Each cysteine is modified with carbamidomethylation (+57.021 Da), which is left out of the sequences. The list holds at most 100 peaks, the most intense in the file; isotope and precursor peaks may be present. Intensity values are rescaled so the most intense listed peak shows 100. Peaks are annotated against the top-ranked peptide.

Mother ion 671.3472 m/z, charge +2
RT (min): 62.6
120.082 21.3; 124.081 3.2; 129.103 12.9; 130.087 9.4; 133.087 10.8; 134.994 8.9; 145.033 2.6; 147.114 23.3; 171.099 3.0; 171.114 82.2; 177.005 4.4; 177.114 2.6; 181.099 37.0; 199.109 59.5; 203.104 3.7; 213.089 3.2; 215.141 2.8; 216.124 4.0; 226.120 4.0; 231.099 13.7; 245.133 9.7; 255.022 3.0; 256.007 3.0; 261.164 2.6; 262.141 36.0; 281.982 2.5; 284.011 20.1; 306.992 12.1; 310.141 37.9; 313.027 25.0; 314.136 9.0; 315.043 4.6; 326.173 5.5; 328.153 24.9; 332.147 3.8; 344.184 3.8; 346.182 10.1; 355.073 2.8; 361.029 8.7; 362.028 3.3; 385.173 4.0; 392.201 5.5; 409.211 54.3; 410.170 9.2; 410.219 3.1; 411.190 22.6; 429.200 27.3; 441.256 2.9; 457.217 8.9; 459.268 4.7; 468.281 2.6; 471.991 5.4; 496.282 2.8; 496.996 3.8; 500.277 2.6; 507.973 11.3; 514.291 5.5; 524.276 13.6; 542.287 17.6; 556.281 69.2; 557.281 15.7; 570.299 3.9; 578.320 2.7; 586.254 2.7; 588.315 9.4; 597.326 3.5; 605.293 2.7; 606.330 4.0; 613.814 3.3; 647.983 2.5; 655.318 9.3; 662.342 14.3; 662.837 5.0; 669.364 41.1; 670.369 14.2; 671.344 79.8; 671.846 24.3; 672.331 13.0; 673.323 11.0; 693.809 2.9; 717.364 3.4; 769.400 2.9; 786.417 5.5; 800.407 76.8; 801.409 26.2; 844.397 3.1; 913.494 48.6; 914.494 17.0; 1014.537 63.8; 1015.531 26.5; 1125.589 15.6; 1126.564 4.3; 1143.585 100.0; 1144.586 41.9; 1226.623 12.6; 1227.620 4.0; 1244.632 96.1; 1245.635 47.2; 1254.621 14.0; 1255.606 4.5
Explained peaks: 120.082: imm. F, 129.103: y1-H2O, 130.087: y1-NH3, 147.114: y1, 171.114: a2, 181.099: b2-H2O, 199.109: b2, 203.104: internal TE-CO, 213.089: internal TE-H2O, 215.141: internal TL, 231.099: internal TE, 245.133: internal LM, 261.164: internal LF, 262.141: y2, 310.141: b3-H2O, 314.136: internal TET-H2O, 326.173: internal ETL-H2O, 328.153: b3, 332.147: internal TET, 344.184: internal ETL, 346.182: internal TLM, 392.201: internal MLF, 409.211: y3, 411.190: b4-H2O, 429.200: b4, 459.268: internal TLML, 514.291: a5, 524.276: b5-H2O, 542.287: b5, 556.281: y4, 557.281: y4 M+1, 613.814: y10-H2O++, 655.318: b6-H2O, 662.342: p-H2O++, 669.364: y5, 670.369: y5 M+1, 671.344: p++, 671.846: p++ M+1, 673.323: b6, 786.417: b7, 800.407: y6, 801.409: y6 M+1, 913.494: y7, 914.494: y7 M+1, 1014.537: y8, 1015.531: y8 M+1, 1126.564: y9-NH3, 1143.585: y9, 1144.586: y9 M+1, 1226.623: y10-H2O, 1227.620: y10-H2O M+1, 1244.632: y10, 1245.635: y10 M+1
Sequence: PTETLMLFFDK [near certain, 99%]
Modified residues: none
Formula: C63H96N12O18S
Precursor mass error: +8.4 ppm
Matched intensity: 83%
Bond coverage: 10 of 10
Protein match: Tumor necrosis factor receptor superfamily member 10A (TNFRSF10A, O00220)
Neutral mass: 1340.680 Da

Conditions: Species: Homo sapiens. Fragmentation mode: HCD.